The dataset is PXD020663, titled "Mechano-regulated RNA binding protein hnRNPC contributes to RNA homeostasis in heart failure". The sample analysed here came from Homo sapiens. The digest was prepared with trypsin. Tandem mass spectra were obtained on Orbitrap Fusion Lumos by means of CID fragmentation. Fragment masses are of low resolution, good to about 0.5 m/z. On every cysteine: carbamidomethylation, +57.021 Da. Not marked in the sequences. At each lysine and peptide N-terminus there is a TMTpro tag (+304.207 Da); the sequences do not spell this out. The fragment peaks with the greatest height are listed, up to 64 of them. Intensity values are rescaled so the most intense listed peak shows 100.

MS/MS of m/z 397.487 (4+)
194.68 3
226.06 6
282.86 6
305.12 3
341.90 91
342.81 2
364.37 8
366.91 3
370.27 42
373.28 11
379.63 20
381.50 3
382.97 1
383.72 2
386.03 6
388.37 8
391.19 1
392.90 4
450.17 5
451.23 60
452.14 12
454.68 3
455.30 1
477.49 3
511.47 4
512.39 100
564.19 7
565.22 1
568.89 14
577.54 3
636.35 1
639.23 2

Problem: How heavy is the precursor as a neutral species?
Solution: In daltons, 1585.919, from (m/z − 1.00728) × 4.

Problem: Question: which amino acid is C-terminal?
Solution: That is lysine (K).

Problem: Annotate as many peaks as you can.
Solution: y1 = 451.23; y2²⁺ = 282.86; b3²⁺ = 373.28; b4²⁺ = 454.68; b5²⁺ = 512.39; b5³⁺ = 341.90; b6²⁺ = 568.89; b6³⁺ = 379.63; y1+i = 452.14

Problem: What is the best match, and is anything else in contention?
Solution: RFHYDIK, probability 95%

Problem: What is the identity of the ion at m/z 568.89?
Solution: You are looking at b6²⁺ at m/z 568.89, which corresponds to the first 6 residues (RFHYDI), charge 2+.

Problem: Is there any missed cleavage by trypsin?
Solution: Count: 1. Location: after R1.